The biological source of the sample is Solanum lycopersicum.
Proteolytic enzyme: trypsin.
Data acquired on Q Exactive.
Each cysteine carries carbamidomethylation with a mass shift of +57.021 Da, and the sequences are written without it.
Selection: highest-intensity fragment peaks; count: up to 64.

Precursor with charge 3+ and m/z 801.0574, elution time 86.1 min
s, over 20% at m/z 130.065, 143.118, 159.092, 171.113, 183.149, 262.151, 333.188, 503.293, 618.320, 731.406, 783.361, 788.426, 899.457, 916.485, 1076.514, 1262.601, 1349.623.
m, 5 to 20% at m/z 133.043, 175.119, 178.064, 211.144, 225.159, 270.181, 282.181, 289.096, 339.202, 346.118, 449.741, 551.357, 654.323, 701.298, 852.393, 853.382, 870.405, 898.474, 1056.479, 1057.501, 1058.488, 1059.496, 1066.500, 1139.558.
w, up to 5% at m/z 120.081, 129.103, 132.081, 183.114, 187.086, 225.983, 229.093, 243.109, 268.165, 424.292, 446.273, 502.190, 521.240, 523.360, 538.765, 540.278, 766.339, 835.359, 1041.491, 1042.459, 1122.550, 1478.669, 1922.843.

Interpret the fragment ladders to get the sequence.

With m/z 801.0574 and charge 3+, the precursor has a neutral mass of 2400.150 Da.

y series, read from the C-terminus, beginning at water plus a proton (19.018):
y1 175.119: +156.101 = R
y2 262.151: +87.032 = S
y3 333.188: +71.037 = A
y4 446.273: +113.085 = L/I
y5 503.293: +57.020 = G
y6 618.320: +115.027 = D
y7 731.406: +113.086 = L/I
y8 788.426: +57.020 = G
y9 916.485: +128.059 = Q
y10 1076.514: +160.029 = C(+57.02)
y11 1262.601: +186.087 = W
y12 1349.623: +87.022 = S
y13 1478.669: +129.046 = E
Beyond the last y ion, up to the whole peptide (MH+): 922.49 = a gap, not read here

Here is the b series, read from the N-terminus and starting from a proton (1.007):
b2 171.113: +170.106 = a gap that fits A + V, or G + L/I (order open)
b3 270.181: +99.068 = V
b 551.357: +281.176 = a gap, not read here

From b 551.357, y 1478.669 and the neutral mass: 372.14 = possibly W + W

So far the sequence reads [170.106 Da]V[281.176 Da][372.14 Da]ESWCQGLDGLASR, with masses in place of the unread parts. L = Leu or Ile.

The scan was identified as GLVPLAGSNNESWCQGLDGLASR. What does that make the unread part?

170.106 Da is GL, whose residues add up to 170.106.
281.176 Da is PLA, whose residues add up to 281.174.
372.14 Da is GSNN, whose residues add up to 372.139.
Total: 2400.149 Da calculated, 2400.150 Da from the precursor.

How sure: 99%
Fragment annotation: 133.043 (imm. C(cam)); 143.118 (a2+); 159.092 (imm. W); 171.113 (b2+); 175.119 (y1+); 183.149 (int(PL-CO)); 211.144 (int(PL)); 229.093 (int(NN)); 262.151 (y2+); 270.181 (b3+); 282.181 (int(PLA)); 289.096 (int(CQ)); 333.188 (y3+); 339.202 (int(PLAG)); 346.118 (int(CQG)); 446.273 (y4+); 449.741 (y9-H2O++); 503.293 (y5+); 523.360 (a6+); 538.765 (y10++); 540.278 (int(PLAGSN)); 551.357 (b6+); 618.320 (y6+); 731.406 (y7+); 788.426 (y8+); 898.474 (y9-H2O+); 899.457 (y9-NH3+); 916.485 (y9+); 1059.496 (y10-NH3+); 1066.500 (y20++); 1076.514 (y10+); 1122.550 (b12-NH3+); 1262.601 (y11+); 1349.623 (y12+); 1478.669 (y13+)